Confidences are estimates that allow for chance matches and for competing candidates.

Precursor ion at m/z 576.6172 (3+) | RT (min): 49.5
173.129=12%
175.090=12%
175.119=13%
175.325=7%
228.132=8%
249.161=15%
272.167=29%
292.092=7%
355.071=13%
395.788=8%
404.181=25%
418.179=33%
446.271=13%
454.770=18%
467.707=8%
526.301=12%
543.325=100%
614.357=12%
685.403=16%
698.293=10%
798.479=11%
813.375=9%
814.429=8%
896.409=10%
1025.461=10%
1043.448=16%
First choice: AMIGHTDSTEAAPGTIR [90%]
Modifications: none
Calculated mass: 1726.8308 Da
Cleavages seen: 6 of 16
Protein: Nucleoside diphosphate kinase, mitochondrial (Nme4, Q9WV84)
Precursor neutral mass: 1726.830 Da
Residues whose order the peaks leave open: A1-T9, G14-I16
Fragment annotation: 175.119 = y1, 446.271 = y4, 543.325 = y5, 272.167 = y5^2, 614.357 = y6, 685.403 = y7, 814.429 = y8, 1043.448 = b10, 526.301 = y5-NH3, 896.409 = b9-H2O, 175.090 = a2

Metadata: Sample: Mus musculus. The proteins underwent trypsin digestion. Measured on Orbitrap Exploris 480 (HCD).